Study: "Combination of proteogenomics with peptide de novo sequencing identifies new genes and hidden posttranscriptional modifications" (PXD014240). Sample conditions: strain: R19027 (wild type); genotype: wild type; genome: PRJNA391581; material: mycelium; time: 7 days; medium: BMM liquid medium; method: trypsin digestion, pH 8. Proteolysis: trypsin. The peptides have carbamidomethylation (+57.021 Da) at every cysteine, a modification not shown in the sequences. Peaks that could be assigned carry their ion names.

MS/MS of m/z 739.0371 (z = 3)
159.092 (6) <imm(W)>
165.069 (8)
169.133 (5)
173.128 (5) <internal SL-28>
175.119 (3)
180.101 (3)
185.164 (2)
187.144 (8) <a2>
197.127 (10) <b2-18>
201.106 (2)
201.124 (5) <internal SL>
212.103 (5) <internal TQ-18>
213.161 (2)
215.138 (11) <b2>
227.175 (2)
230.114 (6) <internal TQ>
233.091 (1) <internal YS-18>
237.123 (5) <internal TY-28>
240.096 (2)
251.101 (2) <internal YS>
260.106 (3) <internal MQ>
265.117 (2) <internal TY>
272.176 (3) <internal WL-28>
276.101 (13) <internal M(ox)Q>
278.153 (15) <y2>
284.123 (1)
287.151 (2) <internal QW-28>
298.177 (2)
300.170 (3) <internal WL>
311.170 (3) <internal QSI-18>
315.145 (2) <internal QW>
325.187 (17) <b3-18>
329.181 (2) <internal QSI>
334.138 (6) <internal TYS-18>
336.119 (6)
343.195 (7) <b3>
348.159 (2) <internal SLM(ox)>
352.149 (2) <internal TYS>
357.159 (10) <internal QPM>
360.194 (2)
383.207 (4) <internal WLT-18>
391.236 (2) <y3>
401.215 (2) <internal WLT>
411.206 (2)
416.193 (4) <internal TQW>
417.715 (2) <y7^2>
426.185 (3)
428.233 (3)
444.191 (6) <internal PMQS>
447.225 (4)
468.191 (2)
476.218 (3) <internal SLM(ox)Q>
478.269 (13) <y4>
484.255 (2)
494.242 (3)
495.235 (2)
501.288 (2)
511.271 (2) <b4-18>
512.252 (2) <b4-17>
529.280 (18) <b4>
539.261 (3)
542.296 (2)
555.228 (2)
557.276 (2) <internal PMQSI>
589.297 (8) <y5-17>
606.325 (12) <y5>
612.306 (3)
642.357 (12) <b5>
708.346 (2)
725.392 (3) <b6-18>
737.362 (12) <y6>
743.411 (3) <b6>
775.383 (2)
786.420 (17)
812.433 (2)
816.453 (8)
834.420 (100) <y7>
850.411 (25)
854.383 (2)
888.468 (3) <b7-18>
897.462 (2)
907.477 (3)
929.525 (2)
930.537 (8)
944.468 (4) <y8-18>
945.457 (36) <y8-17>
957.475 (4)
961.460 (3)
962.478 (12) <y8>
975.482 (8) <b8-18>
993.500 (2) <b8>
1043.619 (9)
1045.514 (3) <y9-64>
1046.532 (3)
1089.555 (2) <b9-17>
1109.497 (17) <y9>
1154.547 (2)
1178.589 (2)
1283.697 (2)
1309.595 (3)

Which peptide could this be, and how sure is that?
LTQWLTYSLM(ox)QPMQSIMK, 0.99

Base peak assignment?
The peak at m/z 834.420 is assigned to y7, which represents the last 7 residues (PMQSIMK), charge 1+.

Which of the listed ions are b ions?
b2, b3, b4, b5, b6 and b8.

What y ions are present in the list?
y2, y3, y4, y5, y6, y7, y8 and y9.

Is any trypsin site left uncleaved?
Count: 0.